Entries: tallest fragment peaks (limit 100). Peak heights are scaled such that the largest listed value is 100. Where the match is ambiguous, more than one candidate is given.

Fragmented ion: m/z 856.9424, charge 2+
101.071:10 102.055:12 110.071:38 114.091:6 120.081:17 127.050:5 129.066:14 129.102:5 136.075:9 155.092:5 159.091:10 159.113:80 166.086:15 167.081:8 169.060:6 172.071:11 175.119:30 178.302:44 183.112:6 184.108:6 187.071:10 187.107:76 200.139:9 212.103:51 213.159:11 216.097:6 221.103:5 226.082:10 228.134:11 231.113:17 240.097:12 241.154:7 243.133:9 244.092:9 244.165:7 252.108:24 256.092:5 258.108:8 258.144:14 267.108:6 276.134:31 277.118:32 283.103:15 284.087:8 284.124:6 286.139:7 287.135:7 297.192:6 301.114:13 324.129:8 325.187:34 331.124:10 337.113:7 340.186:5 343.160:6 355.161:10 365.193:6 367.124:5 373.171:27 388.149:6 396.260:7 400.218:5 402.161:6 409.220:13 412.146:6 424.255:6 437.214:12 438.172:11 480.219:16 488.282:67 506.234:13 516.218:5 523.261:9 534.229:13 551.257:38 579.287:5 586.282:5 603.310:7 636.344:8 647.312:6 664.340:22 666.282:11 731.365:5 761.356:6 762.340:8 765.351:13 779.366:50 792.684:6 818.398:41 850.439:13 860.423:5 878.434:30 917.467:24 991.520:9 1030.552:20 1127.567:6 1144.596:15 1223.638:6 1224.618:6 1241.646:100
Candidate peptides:
#1 SVADVPNLVSQDALER (prob. 99%)
Mods: none
Calculated mass: 1711.8741 Da
Mass error: -2.2 ppm
Bond coverage: 12 of 15
Residues the ladder does not order: S1-V2, A13-E15
Annotated peaks:
175.119 → y1
488.282 → y4
603.310 → y5
731.365 → y6
818.398 → y7
917.467 → y8
1030.552 → y9
1144.596 → y10
1241.646 → y11
187.107 → b2
258.144 → b3
373.171 → b4
287.135 → y2-NH3
400.218 → y3-NH3
586.282 → y5-NH3
1127.567 → y10-NH3
1223.638 → y11-H2O
1224.618 → y11-NH3
355.161 → b4-H2O
159.113 → a2
286.139 → VAD internal
325.187 → PNL internal
331.124 → SQD internal
402.161 → SQDA internal
424.255 → VPNL internal
101.071 → imm. Q
102.055 → imm. E

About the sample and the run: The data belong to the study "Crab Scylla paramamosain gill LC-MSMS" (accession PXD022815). Organism: Scylla paramamosain. The peptides result from digestion with trypsin. Spectra from Orbitrap Fusion Lumos, fragmentation method HCD.